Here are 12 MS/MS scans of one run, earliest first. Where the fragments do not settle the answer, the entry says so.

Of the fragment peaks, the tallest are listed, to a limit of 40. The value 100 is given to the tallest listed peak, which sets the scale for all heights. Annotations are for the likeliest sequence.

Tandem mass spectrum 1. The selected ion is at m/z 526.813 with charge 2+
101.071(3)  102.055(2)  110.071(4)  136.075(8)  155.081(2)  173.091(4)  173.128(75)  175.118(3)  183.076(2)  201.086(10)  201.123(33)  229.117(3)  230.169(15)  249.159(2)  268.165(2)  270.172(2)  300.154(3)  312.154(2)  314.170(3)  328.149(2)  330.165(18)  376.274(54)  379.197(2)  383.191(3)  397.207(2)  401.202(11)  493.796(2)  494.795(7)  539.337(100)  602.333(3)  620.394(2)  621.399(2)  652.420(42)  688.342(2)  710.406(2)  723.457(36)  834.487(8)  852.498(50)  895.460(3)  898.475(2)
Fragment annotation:
376.274 → y1
539.337 → y2
652.420 → y3
723.457 → y4
852.498 → y5
201.123 → b2
330.165 → b3
401.202 → b4
834.487 → y5-18
312.154 → b3-18
383.191 → b4-18
173.128 → a2
173.091 → int EA-28
183.076 → int EA-18
201.086 → int EA
229.117 → int VE
300.154 → int VEA
314.170 → int EAL
102.055 → imm(E)
136.075 → imm(Y)
230.169 → cleaved tag
Possible sequences:
#1 TVEALYK(+229.16) (confidence 0.99)
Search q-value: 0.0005

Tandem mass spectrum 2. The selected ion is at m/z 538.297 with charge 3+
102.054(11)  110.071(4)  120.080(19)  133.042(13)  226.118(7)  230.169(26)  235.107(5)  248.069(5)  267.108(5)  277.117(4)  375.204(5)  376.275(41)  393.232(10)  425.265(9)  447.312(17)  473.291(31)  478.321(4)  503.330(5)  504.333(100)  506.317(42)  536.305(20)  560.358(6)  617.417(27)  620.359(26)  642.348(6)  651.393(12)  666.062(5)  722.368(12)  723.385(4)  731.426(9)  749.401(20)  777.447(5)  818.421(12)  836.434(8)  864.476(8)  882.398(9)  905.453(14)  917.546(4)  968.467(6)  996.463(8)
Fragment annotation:
376.275 → y1
447.312 → y2
504.333 → y3
617.417 → y4
777.447 → y5
864.476 → y6
473.291 → b2
620.359 → b3
749.401 → b4
375.204 → b4^2
836.434 → b5
996.463 → b6
818.421 → b5-18
968.467 → a6
248.069 → int SC(+57.02)
277.117 → int FE
102.054 → imm(E)
120.080 → imm(F)
133.042 → imm(C(cam))
230.169 → cleaved tag
Possible sequences:
#1 K(+229.16)DFESC(+57.02)LGAK(+229.16) (confidence 0.80)
#2 (+229.16)-KDFESC(+57.02)LGAK(+229.16) (confidence 0.20)
Same sequence; the site is what is uncertain.

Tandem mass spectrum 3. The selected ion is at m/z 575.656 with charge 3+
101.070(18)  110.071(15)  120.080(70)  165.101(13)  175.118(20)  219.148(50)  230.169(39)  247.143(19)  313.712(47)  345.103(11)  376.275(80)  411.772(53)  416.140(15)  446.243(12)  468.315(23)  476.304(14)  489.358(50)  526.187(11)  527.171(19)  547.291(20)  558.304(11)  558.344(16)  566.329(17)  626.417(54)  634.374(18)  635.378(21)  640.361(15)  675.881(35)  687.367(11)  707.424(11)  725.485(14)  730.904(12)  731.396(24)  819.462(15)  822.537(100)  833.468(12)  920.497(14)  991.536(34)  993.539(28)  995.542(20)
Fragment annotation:
376.275 → y1
489.358 → y2
626.417 → y3
313.712 → y3^2
725.485 → y4
822.537 → y5
411.772 → y5^2
468.315 → y6^2
640.361 → y9^2
675.881 → y10^2
247.143 → b2
446.243 → b4
730.904 → y11-18^2
731.396 → y11-17^2
219.148 → a2
345.103 → int DND
416.140 → int ADND
101.070 → imm(Q)
110.071 → imm(H)
120.080 → imm(F)
230.169 → cleaved tag
Possible sequences:
#1 VFQADNDLPVHLK(+229.16) (confidence 0.99)
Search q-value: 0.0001

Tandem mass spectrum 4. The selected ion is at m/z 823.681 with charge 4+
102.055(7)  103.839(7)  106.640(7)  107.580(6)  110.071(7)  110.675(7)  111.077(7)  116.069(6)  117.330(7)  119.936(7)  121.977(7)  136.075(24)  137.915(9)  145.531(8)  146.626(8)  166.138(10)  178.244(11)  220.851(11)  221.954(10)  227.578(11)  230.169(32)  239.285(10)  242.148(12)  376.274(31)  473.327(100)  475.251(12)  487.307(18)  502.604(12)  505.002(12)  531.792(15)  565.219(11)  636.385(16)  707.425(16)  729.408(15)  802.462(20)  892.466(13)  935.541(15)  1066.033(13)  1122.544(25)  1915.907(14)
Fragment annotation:
376.274 → y1
473.327 → y2
636.385 → y3
707.425 → y4
935.541 → y6
1066.033 → y19^2
487.307 → b2
729.408 → b5
892.466 → b6
475.251 → b7^2
531.792 → b8^2
1122.544 → b21^2
242.148 → int VAA
102.055 → imm(E)
110.071 → imm(H)
136.075 → imm(Y)
230.169 → cleaved tag
Possible sequences:
#1 K(+229.16)EGGQYGLVAAC(+57.02)AAGGQGHAMIVEAYPK(+229.16) (confidence 0.85)
#2 (+229.16)-KEGGQYGLVAAC(+57.02)AAGGQGHAMIVEAYPK(+229.16) (confidence 0.05)
Same sequence; the site is what is uncertain.
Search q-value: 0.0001

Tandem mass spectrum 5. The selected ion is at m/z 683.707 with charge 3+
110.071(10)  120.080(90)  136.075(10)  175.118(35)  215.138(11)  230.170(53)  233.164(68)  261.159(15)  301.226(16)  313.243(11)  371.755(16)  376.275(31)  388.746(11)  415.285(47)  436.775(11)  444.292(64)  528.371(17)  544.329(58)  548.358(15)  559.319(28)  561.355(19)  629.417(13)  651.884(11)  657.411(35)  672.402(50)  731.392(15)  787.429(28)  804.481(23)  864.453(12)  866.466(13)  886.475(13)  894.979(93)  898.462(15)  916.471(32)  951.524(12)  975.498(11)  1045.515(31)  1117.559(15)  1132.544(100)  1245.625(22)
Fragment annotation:
175.118 → y1
444.292 → y4
559.319 → y5
672.402 → y6
787.429 → y7
916.471 → y8
1045.515 → y9
1132.544 → y10
1245.625 → y11
866.466 → y13^2
894.979 → y14^2
951.524 → y15^2
261.159 → b2
804.481 → b5
898.462 → y8-18
233.164 → a2
415.285 → int GK(+229.16)
528.371 → int LGK(+229.16)
544.329 → int GK(+229.16)E
657.411 → int LGK(+229.16)E
120.080 → imm(F)
230.170 → cleaved tag
Possible sequences:
#1 FLGK(+229.16)ELSEEDLDAVVR (confidence 0.99)
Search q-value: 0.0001

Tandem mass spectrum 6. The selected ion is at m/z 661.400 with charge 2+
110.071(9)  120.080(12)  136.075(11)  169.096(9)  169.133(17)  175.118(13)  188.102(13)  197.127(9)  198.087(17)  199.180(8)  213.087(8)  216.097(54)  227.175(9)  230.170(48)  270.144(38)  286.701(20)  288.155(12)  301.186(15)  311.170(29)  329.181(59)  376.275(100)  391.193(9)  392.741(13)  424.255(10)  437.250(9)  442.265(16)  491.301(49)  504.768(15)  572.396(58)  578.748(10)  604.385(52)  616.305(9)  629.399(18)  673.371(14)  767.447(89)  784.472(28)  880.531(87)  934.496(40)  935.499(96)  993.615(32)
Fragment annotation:
376.275 → y1
491.301 → y2
604.385 → y3
767.447 → y4
880.531 → y5
993.615 → y6
216.097 → b2
329.181 → b3
442.265 → b4
198.087 → b2-18
311.170 → b3-18
424.255 → b4-18
188.102 → a2
301.186 → a3
199.180 → int LI-28
227.175 → int LI
136.075 → imm(Y)
230.170 → cleaved tag
Possible sequences:
#1 NTLIIYLDK(+229.16) (confidence 0.99)
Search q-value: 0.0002

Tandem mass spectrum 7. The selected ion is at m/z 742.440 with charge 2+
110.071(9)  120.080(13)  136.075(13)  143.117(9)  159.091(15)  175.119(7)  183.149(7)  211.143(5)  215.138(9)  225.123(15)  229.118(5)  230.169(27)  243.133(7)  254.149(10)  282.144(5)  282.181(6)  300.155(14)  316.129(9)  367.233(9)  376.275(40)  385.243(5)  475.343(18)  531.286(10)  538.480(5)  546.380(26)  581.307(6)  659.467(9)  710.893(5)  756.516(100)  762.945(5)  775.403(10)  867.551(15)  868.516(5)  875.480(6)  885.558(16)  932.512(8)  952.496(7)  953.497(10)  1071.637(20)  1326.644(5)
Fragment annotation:
376.275 → y1
475.343 → y2
546.380 → y3
659.467 → y4
756.516 → y5
885.558 → y6
1071.637 → y7
243.133 → b2
300.155 → b3
867.551 → y6-18
225.123 → b2-18
282.144 → b3-18
581.307 → b5-18
215.138 → a2
183.149 → int PL-28
211.143 → int PL
282.181 → int PLA
316.129 → int WE
159.091 → imm(W)
230.169 → cleaved tag
Possible sequences:
#1 ELGIWEPLAVK(+229.16) (confidence 0.99)
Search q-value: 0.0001

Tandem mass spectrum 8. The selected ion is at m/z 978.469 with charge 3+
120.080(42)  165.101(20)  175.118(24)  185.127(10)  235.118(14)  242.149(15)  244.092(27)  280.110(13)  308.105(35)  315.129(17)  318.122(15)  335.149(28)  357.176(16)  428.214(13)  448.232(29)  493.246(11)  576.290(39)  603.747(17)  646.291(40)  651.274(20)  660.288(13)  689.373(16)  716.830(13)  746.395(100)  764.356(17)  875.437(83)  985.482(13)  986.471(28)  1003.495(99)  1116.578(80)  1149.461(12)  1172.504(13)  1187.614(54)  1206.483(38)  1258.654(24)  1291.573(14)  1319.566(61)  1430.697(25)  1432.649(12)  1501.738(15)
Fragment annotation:
175.118 → y1
335.149 → y2
448.232 → y3
576.290 → y4
689.373 → y5
746.395 → y6
875.437 → y7
1003.495 → y8
1116.578 → y9
1187.614 → y10
1258.654 → y11
1430.697 → y13
1501.738 → y14
308.105 → b2
1149.461 → b9
1206.483 → b10
603.747 → b10^2
1319.566 → b11
660.288 → b11^2
1432.649 → b12
716.830 → b12^2
318.122 → y2-17
985.482 → y8-18
986.471 → y8-17
493.246 → y8-18^2
280.110 → a2
1291.573 → a11
185.127 → int LA
235.118 → int PH
242.149 → int LQ
244.092 → int AGD
315.129 → int QEG
357.176 → int LAGD
428.214 → int LQEG
651.274 → int PHTEEG
120.080 → imm(F)
Possible sequences:
#1 FC(+57.02)FTPHTEEGLLAGDAALQEGLQLC(+57.02)R (confidence 0.99)
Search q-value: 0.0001

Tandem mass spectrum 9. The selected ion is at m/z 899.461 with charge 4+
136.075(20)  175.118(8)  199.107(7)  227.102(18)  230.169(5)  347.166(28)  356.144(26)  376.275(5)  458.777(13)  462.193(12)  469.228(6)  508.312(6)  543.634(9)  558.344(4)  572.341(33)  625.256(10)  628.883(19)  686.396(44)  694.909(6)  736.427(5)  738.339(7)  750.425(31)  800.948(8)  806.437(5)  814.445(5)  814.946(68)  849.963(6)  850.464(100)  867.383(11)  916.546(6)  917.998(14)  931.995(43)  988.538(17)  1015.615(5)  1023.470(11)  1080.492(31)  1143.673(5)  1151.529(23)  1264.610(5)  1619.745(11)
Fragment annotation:
175.118 → y1
347.166 → y3
462.193 → y4
625.256 → y5
738.339 → y6
867.383 → y7
1023.470 → y9
1080.492 → y10
1151.529 → y11
1264.610 → y12
1619.745 → y15
916.546 → b4
458.777 → b4^2
1015.615 → b5
508.312 → b5^2
1143.673 → b6
572.341 → b6^2
628.883 → b7^2
686.396 → b8^2
750.425 → b9^2
814.946 → b10^2
850.464 → b11^2
931.995 → b12^2
988.538 → b13^2
806.437 → b10-17^2
199.107 → int PE-28
227.102 → int PE
356.144 → int PEE
469.228 → int LPEE
136.075 → imm(Y)
230.169 → cleaved tag
Possible sequences:
#1 (+229.16)-K(+229.16)DVDVQIDQEAYLPEEIAGGVEIYN(+0.98)GDR (confidence 0.99)
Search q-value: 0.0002

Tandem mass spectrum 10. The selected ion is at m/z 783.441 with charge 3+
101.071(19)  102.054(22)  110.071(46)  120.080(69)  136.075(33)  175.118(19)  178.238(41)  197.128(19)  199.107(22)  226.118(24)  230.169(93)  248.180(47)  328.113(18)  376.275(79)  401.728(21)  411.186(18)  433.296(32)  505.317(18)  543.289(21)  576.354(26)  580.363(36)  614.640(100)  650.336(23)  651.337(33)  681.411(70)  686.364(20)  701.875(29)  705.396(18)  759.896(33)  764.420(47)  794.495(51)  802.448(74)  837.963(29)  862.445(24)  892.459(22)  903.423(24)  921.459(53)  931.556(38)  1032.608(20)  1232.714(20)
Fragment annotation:
376.275 → y1
433.296 → y2
580.363 → y3
681.411 → y4
794.495 → y5
931.556 → y6
1032.608 → y7
1232.714 → y9
837.963 → y13^2
226.118 → b3-18
543.289 → b6-18
110.071 → imm(H)
120.080 → imm(F)
230.169 → cleaved tag
Possible sequences:
#1 AATFGLILDDVSLTHLTFGK(+229.16) (confidence 0.90)
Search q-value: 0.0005

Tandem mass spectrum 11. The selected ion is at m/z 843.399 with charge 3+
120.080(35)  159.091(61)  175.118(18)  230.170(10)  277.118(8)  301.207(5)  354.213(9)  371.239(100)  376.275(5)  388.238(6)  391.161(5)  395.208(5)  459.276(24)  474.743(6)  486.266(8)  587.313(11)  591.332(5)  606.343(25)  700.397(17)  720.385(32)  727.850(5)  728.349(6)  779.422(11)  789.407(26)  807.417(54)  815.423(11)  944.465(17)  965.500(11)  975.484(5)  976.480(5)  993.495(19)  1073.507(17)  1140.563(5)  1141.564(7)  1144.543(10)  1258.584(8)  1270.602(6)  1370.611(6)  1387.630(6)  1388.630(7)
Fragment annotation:
175.118 → y1
371.239 → y3
486.266 → y4
587.313 → y5
700.397 → y6
815.423 → y7
944.465 → y8
1073.507 → y9
1144.543 → y10
1258.584 → y11
1387.630 → y12
301.207 → b1
388.238 → b2
459.276 → b3
606.343 → b4
720.385 → b5
807.417 → b6
993.495 → b7
1140.563 → b8
354.213 → y3-17
1370.611 → y12-17
789.407 → b6-18
975.484 → b7-18
779.422 → a6
965.500 → a7
277.118 → int FE
391.161 → int FEN
120.080 → imm(F)
159.091 → imm(W)
230.170 → cleaved tag
976.480 → b7-18 iso1
1141.564 → b8 iso1
1388.630 → y12 iso1
Possible sequences:
#1 (+229.16)-ASAFNSWFENAEEDLTDPVR at M+1 (confidence 0.70)

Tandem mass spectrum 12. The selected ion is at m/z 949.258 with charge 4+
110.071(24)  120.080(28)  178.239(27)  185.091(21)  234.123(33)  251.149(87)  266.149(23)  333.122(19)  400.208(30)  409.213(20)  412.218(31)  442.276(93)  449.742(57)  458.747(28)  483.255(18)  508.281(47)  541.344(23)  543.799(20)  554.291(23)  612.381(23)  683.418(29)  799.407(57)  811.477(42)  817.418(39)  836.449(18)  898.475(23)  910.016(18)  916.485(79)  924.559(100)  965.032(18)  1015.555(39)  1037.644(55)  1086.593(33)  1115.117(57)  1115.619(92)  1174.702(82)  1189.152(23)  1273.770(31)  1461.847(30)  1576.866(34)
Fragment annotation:
442.276 → y4
541.344 → y5
612.381 → y6
683.418 → y7
811.477 → y8
924.559 → y9
1037.644 → y10
1174.702 → y11
1273.770 → y12
1461.847 → y14
1576.866 → y15
1115.117 → y22^2
251.149 → b2
817.418 → b8
409.213 → b8^2
916.485 → b9
458.747 → b9^2
1015.555 → b10
508.281 → b10^2
1086.593 → b11
543.799 → b11^2
965.032 → y19-17^2
799.407 → b8-18
400.208 → b8-18^2
898.475 → b9-18
449.742 → b9-18^2
185.091 → int PS
266.149 → int PAP
333.122 → int ATC(+57.02)
412.218 → int PSVQ
483.255 → int PSVQA
554.291 → int PSVQAA
110.071 → imm(H)
120.080 → imm(F)
1115.619 → y22^2 iso1
Possible sequences:
#1 LHPAPEATVVATC(+57.02)AFPSVQAAVDSTVHILQAAVPVAR (confidence 0.90)
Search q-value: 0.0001

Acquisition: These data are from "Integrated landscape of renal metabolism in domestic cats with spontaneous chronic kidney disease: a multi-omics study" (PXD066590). The sample comes from Felis catus. Sample details: material: kidney cortex. The protein sample was treated with trypsin for digestion. Which instrument? Orbitrap Fusion Lumos.